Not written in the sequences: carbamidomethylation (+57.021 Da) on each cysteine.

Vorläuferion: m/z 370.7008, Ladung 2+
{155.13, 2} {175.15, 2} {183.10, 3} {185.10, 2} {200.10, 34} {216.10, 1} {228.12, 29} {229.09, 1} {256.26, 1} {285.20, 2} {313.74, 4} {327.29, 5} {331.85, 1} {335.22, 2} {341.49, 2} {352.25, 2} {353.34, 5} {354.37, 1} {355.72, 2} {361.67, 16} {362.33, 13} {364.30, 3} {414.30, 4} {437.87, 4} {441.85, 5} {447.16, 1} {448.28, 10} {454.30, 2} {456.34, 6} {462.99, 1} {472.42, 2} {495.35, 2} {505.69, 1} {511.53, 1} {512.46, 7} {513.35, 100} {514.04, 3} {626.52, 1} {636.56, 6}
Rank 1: NLGEAAR[+10.0083]
Est. probability: 99%
Modified residues: a heavy SILAC label on R7 | Formula: C23[13C]6H51N7[15N]4O11 | Calculated monoisotopic mass: 739.3852 Da | Mass error: +2.5 ppm | Explained intensity: 69% | Bond coverage: 4 of 6 | Source protein: Pyridoxal 5'-phosphate synthase subunit PdxS (pdxS, A6QEH1) | Neutral mass: 739.387 Da
Fragment annotation:
m/z 327.29: y3
m/z 456.34: y4
m/z 513.35: y5
m/z 313.74: y6++
m/z 228.12: b2
m/z 414.30: b4
m/z 200.10: a2
m/z 361.67: precursor-H2O++

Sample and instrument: Sample source (organism): Staphylococcus aureus subsp. aureus str. Newman. The peptides come from proteins digested with trypsin. MS2 fragmentation method: CID. Low-resolution MS/MS; allow 0.5 m/z on fragment masses.